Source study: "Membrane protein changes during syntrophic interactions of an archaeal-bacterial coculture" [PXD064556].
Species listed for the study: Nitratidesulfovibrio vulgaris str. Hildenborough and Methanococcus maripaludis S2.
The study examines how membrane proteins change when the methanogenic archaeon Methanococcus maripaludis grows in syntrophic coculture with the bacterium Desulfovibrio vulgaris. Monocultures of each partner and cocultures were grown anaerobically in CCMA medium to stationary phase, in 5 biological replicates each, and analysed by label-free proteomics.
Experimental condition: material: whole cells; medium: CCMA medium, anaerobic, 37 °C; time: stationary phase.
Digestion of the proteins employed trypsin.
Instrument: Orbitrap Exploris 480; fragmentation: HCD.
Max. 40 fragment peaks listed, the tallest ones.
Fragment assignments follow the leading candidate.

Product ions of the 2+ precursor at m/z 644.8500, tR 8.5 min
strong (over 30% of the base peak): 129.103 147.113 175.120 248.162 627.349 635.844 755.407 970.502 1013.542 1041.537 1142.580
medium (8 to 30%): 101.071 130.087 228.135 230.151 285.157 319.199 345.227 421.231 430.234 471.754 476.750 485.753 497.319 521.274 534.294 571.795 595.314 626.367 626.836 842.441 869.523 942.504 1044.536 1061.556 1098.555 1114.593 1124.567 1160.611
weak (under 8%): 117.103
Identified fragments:
y1	147.113
y2	248.162
y3	319.199
y5	534.294
y9	1061.556
y10 2+	595.314
b2	228.135
b4	497.319
b5	626.367
b6	755.407
b7	842.441
b8	970.502
b8 2+	485.753
b9	1041.537
b9 2+	521.274
b10	1142.580
b10 2+	571.795
y1-H2O	129.103
y1-NH3	130.087
y2-H2O	230.151
y4-NH3	430.234
y9-NH3	1044.536
b8-H2O 2+	476.750
b10-H2O	1124.567
a8	942.504
a9	1013.542
a10	1114.593
precursor-H2O 2+	635.844
immonium Q	101.071
ID: VQLREESQATK - 99%
Modified residues: none | Monoisotopic mass: 1287.6783 Da | Error: +5.6 ppm | Explained intensity: 82% | Bonds covered: 9 of 10 | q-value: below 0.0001 | From protein: DNA-directed RNA polymerase subunit beta' (rpoC, Q727C6) | Organism: Nitratidesulfovibrio vulgaris | Precursor neutral mass: 1287.685 Da